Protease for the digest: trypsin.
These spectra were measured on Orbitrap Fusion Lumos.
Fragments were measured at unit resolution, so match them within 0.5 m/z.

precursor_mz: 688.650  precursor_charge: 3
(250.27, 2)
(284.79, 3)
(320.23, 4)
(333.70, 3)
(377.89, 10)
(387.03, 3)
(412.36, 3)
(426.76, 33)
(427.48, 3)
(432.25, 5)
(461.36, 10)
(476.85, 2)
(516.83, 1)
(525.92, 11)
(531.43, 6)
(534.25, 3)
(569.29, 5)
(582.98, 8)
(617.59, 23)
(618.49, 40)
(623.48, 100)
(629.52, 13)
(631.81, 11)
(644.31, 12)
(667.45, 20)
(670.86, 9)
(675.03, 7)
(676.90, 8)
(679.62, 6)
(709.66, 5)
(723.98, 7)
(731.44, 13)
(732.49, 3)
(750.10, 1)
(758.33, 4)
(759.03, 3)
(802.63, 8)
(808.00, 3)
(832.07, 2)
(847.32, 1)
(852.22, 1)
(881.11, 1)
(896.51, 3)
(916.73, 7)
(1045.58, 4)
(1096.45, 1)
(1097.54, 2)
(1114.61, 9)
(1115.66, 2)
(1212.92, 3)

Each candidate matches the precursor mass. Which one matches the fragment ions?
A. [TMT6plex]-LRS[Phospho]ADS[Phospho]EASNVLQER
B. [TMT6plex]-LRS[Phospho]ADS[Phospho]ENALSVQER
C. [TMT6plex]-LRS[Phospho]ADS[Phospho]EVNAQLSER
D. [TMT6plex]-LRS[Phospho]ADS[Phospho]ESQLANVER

B, sequence [TMT6plex]-LRS[Phospho]ADS[Phospho]ENALSVQER. For the b and y ions, the match counts are 11 for A, 16 for B, 8 for C and 10 for D.

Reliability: very high
Assigned peaks: b(3)-H3PO4++ = 284.79, b(4)-H3PO4++ = 320.23, b(5)-H3PO4++ = 377.89, b(5)++ = 426.76, y(3)+ = 432.25, b(6)-H3PO4++ = 461.36, b(7)-H3PO4++ = 525.92, y(4)+ = 531.43, b(8)-H3PO4++ = 582.98, y(5)+ = 618.49, b(8)++ = 631.81, b(9)++ = 667.45, b(10)-H3PO4++ = 675.03, b(10)++ = 723.98, y(6)+ = 731.44, y(6)+ M+1 = 732.49, y(7)+ = 802.63, b(12)-H2O++ = 808.00, b(13)-H3PO4++ = 832.07, b(14)-H3PO4++ = 896.51, y(8)+ = 916.73, y(9)+ = 1045.58, y(10)-H3PO4+ = 1114.61, y(10)-H3PO4+ M+1 = 1115.66